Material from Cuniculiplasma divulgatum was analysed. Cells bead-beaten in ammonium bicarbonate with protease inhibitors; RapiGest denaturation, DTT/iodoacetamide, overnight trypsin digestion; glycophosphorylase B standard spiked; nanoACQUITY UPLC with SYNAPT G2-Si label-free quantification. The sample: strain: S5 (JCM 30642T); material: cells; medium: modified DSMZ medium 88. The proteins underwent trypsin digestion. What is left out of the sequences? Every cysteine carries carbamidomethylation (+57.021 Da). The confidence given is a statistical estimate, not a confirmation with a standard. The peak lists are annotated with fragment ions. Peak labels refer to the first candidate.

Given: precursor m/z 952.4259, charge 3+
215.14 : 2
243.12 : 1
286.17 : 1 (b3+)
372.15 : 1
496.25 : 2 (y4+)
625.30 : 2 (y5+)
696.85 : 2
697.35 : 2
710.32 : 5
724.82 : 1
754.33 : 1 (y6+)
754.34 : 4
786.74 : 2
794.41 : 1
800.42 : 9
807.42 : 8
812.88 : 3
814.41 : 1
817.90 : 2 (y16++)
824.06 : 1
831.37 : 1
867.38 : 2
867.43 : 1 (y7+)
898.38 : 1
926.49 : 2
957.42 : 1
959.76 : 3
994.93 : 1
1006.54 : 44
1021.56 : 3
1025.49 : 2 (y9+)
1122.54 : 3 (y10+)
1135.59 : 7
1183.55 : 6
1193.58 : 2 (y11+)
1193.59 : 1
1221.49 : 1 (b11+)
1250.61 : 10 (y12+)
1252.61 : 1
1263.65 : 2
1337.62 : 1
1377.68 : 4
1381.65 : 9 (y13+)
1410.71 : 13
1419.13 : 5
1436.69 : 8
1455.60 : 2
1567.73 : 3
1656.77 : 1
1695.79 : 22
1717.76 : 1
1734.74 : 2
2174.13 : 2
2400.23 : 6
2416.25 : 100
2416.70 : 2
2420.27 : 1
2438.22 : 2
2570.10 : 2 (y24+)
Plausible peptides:
* LATPANWQEGDPGVMGAPGTLEESYAR with a calcium ion in place of two protons (+37.947 Da) (unlocalised)	40%
Precursor neutral mass: 2854.256 Da